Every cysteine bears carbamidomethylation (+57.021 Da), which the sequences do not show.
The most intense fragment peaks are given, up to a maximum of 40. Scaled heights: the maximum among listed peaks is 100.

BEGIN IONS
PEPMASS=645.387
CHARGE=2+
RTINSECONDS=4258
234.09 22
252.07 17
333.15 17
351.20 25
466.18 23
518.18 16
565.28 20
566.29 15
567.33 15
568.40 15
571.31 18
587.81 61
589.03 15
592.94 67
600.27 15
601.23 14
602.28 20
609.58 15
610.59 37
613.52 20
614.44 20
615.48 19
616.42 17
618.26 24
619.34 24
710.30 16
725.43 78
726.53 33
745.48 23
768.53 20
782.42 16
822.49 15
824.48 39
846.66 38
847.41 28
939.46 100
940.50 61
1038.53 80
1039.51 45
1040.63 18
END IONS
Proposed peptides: {"DK(+8)VDVASVIVTK(+8)": 0.99}
Formula: C44[13C]12H100N10[15N]4O19
Matched intensity: 60%
Protein match: Signal recognition particle subunit SRP54 (SRP54, P61011)
Observed mass: 1288.759 Da
Assignments:
- y5, 567.33
- y7, 725.43
- y8, 824.48
- y9, 939.46
- y10, 1038.53
- y11^2, 587.81
- b2, 252.07
- b3, 351.20
- b4, 466.18
- b5, 565.28
- b8, 822.49
- b11^2, 568.40
- b2-18, 234.09
- b3-18, 333.15
- b6-18, 618.26
- b6-17, 619.34
- y7+i, 726.53
- y9+i, 940.50
- y10+i, 1039.51

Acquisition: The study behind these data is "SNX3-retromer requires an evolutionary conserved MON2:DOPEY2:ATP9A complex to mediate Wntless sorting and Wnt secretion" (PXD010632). Taxonomy: Homo sapiens. Recorded for this sample: strain: RPE-1; material: cell lysate; extract: GFP nanotrap immunoprecipitation; silac channels: GFP (light), GFP-SNX3 (medium), GFP-SNX12 (heavy). Digestion was done with trypsin. Measured on LTQ Orbitrap Velos (CID). Fragment tolerance: 0.5 m/z.